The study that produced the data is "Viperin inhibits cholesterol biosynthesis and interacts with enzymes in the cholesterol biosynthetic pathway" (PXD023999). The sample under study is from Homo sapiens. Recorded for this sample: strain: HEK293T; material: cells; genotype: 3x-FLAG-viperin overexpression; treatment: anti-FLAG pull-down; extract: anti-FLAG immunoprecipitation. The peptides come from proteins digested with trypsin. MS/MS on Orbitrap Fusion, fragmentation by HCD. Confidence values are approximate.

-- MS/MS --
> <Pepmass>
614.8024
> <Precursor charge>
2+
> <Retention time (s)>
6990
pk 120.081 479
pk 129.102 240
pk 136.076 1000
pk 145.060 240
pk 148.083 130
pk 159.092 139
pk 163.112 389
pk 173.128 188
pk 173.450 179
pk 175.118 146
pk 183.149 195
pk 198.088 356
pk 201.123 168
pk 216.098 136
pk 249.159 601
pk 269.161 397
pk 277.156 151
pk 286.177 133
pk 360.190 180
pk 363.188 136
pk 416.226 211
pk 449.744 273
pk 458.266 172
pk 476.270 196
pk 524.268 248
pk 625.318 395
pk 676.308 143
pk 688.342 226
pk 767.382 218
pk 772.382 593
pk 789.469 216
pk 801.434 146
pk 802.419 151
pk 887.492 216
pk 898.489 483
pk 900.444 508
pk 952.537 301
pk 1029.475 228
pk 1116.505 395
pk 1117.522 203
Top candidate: GSADPLNSAFHL
Chance of being right: 0.99
Other candidates: none found
Modifications: none
Chemical formula: C54H81N15O18
Monoisotopic mass: 1227.5884 Da
Error: +1.5 ppm
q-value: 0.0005
Measured neutral mass: 1227.590 Da
Stretches of unproven order: G1-S2, N7-A9, H11-L12
Labelled peaks: 898.489 (y8); 120.081 (imm F); 269.161 (y2); 198.088 (b3-H2O); 449.744 (y8^2); 145.060 (b2); 688.342 (y6); 416.226 (y3); 801.434 (y7); 216.098 (b3)